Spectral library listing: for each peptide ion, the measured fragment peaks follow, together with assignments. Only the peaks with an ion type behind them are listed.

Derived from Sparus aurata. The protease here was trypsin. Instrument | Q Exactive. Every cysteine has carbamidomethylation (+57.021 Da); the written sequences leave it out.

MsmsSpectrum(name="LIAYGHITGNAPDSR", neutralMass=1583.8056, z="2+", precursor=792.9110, peaks=[(1358.6327, 38, "y(13)"), (1124.5415, 35, "y(11)"), (1067.5298, 16, "y(10)"), (930.4604, 47, "y(9)"), (817.3758, 100, "y(8)"), (716.3292, 21, "y(7)"), (679.8238, 21, "y(13)^2"), (655.3543, 28, "b(6)"), (627.3562, 18, "a(6)"), (534.2668, 15, "y(10)^2"), (474.2301, 20, "y(4)"), (429.1842, 17, "internal-AYGH"), (298.2119, 19, "b(3)"), (262.1500, 69, "y(2)"), (243.1077, 28, "internal-GNA"), (227.1743, 54, "b(2)"), (215.1378, 21, "internal-IT"), (199.1794, 38, "a(2)"), (197.1276, 19, "internal-IT-H2O"), (175.1179, 34, "y(1)"), (158.0922, 15, "y(1)-NH3"), (136.0748, 41, "Y immonium"), (110.0708, 38, "H immonium")])
Match confidence: 99%